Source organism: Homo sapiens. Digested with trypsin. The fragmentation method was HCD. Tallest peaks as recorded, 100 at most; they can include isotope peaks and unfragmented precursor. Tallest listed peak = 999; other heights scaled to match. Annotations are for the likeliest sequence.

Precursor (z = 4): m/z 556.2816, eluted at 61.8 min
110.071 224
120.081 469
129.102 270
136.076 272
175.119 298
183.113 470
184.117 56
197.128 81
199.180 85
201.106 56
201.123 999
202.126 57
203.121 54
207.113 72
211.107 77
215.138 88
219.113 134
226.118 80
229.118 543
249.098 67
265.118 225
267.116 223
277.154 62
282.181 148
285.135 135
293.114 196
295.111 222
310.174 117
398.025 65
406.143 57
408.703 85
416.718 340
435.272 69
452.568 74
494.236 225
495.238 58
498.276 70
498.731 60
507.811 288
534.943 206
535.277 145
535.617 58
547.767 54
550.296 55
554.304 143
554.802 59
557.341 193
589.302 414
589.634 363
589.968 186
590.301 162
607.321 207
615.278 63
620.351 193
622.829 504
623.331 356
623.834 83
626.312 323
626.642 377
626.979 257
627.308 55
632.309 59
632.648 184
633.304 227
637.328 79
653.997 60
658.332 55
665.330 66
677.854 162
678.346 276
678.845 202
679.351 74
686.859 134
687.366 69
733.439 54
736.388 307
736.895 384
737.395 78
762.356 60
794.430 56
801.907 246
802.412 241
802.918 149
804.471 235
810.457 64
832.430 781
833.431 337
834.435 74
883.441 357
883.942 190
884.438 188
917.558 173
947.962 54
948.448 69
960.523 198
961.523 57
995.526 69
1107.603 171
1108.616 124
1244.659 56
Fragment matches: [(175.119, "y_1"), (494.236, "y_4"), (607.321, "y_5"), (832.430, "y_7"), (416.718, "y_7 2+"), (960.523, "y_8"), (1107.603, "y_9"), (554.304, "y_9 2+"), (1244.659, "y_10"), (622.829, "y_10 2+"), (686.859, "y_11 2+"), (736.388, "y_12 2+"), (801.907, "y_13 2+"), (534.943, "y_13 3+"), (883.441, "y_14 2+"), (589.302, "y_14 3+"), (947.962, "y_15 2+"), (632.309, "y_15 3+"), (665.330, "y_16 3+"), (229.118, "b_2"), (677.854, "y_11-H2O 2+"), (678.346, "y_11-NH3 2+"), (211.107, "b_2-H2O"), (310.174, "b_3-H2O"), (201.123, "a_2"), (226.118, "internal PQ"), (265.118, "internal EY-CO"), (267.116, "internal YM-CO"), (285.135, "internal HF"), (293.114, "internal EY"), (295.111, "internal YM"), (110.071, "H immonium"), (120.081, "F immonium"), (136.076, "Y immonium"), (202.126, "a_2 iso1"), (495.238, "y_4 iso1"), (535.277, "y_13 3+ iso1"), (535.617, "y_13 3+ iso2"), (554.802, "y_9 2+ iso1"), (589.634, "y_14 3+ iso1"), (589.968, "y_14 3+ iso2"), (590.301, "y_14 3+ iso3"), (623.331, "y_10 2+ iso1"), (623.834, "y_10 2+ iso2"), (678.845, "y_11-NH3 2+ iso1"), (679.351, "y_11-NH3 2+ iso2"), (687.366, "y_11 2+ iso1"), (736.895, "y_12 2+ iso1"), (737.395, "y_12 2+ iso2"), (802.412, "y_13 2+ iso1"), (802.918, "y_13 2+ iso2"), (833.431, "y_7 iso1"), (834.435, "y_7 iso2"), (883.942, "y_14 2+ iso1"), (884.438, "y_14 2+ iso2"), (961.523, "y_8 iso1")]
Candidate: EVVEYMVQHFKPQIFGDR [0.99]
Mods: none | Calculated monoisotopic mass: 2221.0990 Da | Precursor error: -0.8 ppm | Bond coverage: 13 of 17 | Organism: Homo sapiens | Measured neutral mass: 2221.097 Da